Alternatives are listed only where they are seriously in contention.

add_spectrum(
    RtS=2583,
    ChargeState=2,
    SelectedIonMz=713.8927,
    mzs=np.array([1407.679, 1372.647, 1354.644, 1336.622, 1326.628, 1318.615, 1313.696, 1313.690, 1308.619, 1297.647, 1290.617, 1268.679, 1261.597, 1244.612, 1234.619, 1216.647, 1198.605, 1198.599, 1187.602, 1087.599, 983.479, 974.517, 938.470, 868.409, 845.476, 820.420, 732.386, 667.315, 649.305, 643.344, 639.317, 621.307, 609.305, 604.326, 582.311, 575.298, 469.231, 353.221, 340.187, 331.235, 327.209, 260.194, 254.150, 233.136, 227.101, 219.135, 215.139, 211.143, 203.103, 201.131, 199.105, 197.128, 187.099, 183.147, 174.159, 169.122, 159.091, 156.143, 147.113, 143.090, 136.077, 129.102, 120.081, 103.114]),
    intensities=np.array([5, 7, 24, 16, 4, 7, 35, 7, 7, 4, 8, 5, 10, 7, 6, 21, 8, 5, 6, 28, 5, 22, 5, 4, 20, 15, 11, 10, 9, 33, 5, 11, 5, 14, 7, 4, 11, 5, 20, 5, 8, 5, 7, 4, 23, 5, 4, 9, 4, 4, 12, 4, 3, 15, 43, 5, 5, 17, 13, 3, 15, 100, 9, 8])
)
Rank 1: LPELELQSADALK
Reliability: tentative, 50%
Close rivals: IPELELQSADALK (tentative, 50%)
Ion assignments (first sequence):
y1 +K: 147.113
y2 +L: 260.194
y3 +A: 331.235
y6 +SAD: 604.326
y7 +Q: 732.386
y8 +L: 845.476
y9 +E: 974.517
y10 +L: 1087.599
y11 +E: 1216.647
y12 +P: 1313.696
b2 +LP: 211.143
b3 +E: 340.187
b5 +LE: 582.311
y1-H2O: 129.102
a2: 183.147
int PELE: 469.231

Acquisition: Protease: trypsin.